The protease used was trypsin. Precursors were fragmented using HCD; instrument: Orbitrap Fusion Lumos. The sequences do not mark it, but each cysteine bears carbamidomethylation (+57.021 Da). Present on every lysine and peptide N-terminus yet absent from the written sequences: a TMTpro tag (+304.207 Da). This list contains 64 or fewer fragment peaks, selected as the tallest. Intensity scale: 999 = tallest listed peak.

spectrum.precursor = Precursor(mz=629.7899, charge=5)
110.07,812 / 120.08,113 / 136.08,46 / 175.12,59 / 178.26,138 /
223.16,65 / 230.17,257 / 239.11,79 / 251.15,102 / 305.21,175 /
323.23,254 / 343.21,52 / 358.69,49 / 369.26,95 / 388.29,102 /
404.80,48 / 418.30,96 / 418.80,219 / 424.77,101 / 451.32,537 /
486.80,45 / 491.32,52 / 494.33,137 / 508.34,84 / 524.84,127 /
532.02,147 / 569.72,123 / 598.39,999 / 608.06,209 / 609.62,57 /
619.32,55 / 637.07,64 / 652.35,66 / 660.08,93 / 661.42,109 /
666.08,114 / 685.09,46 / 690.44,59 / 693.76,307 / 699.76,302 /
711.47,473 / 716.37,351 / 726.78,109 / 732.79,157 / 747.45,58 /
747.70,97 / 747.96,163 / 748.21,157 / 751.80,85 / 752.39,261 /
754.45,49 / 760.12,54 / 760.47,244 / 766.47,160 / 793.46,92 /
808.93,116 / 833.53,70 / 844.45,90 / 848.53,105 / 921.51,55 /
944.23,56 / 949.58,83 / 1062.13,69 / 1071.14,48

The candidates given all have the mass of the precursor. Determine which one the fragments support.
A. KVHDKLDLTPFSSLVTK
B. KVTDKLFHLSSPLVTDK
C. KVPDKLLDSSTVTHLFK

The answer is C. Ion matches (b and y): 3 for A, 4 for B and 18 for C.

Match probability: 99%
Ion assignments: y(2) (598.39); imm. H (110.07); y(1) (451.32); y(3) (711.47); b(11)+++ (699.76); b(2)++ (418.80); b(8)+++ (608.06); whole tag (305.21); b(13)+++ (766.47); b(12)+++ (732.79); b(6)+++ (532.02); b(5)+++ (494.33); b(4)++ (524.84); b(7)+++ (569.72); b(10)+++ (666.08); imm. F (120.08); internal-DKL (661.42); y(4) (848.53); internal-HL (251.15); y(4)++ (424.77); b(1)++ (369.26); y(5) (949.58); internal-TH (239.11); internal-HL-CO (223.16); b(9)+++ (637.07)